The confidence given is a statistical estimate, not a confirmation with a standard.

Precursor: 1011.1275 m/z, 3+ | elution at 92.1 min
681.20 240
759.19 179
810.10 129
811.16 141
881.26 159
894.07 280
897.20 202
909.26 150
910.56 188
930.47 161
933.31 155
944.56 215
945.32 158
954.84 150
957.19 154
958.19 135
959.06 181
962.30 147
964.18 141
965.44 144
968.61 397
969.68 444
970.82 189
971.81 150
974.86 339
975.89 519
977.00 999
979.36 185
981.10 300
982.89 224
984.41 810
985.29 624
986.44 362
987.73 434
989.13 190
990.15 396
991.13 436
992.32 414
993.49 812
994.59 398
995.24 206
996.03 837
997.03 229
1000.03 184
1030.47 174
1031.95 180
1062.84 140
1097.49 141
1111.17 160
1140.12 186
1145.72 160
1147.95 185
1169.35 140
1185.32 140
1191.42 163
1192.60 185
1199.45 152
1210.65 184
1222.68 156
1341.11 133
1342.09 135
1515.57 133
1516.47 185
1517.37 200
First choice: unknown
Precursor neutral mass: 3030.361 Da

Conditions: Conditions of this sample: material: liver. Digestion enzyme: trypsin. Fragmentation | CID. The fragment scans are low resolution (about ±0.5 m/z).